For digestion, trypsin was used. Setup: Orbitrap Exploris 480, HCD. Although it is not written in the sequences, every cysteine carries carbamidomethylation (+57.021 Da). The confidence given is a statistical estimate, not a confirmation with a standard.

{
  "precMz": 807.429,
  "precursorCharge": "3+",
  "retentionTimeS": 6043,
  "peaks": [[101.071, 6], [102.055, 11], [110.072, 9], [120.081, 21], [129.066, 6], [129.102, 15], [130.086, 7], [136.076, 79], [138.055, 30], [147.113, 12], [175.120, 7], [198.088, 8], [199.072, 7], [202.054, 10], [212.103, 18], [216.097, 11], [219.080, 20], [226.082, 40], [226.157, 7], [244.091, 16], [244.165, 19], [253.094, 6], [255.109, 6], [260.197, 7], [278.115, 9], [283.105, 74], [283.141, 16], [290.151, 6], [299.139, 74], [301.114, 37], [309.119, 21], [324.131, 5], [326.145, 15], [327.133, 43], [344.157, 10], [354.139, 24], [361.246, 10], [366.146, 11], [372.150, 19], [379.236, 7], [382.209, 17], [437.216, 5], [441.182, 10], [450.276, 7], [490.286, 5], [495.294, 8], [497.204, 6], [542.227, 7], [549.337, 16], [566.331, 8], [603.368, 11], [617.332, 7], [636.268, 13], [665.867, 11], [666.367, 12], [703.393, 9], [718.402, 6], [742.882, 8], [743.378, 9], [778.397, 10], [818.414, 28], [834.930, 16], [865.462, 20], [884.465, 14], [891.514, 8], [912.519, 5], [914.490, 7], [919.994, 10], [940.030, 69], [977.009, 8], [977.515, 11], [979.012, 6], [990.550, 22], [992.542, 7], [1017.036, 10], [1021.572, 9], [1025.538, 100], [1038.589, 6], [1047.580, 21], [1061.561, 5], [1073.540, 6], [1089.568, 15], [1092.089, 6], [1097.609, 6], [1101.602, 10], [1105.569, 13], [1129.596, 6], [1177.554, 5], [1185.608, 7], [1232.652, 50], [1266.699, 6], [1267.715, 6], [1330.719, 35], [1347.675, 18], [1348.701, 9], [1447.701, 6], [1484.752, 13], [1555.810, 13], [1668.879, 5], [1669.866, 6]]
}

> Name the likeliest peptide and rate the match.
#1 YYNTPPAIAVPKDSTISDVAGLK: very high, 99%

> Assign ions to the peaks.
147.113 y1
260.197 y2
244.165 y5++
990.550 y10
1105.569 y11
617.332 y12++
1330.719 y13
665.867 y13++
891.514 y18++
940.030 y19++
1047.580 y21++
327.133 b2
441.182 b3
542.227 b4
129.102 y1-H2O
130.086 y1-NH3
1038.589 y21-H2O++
309.119 b2-H2O
1073.540 b10-NH3
299.139 a2
379.236 internal-PPAI
549.337 internal-PPAIAV
136.076 imm Y
666.367 y13++ iso1
Likely co-fragmented peptide: ENGAPNAVIAHDPNGVFDIETLK, 3+, precursor 807.74. Ions: b2 244.091, b3 301.114, y3 361.246, b4 372.150, y4 490.286, y5 603.368, y6 718.402, y7 865.462, y11 1232.652, y12 1347.675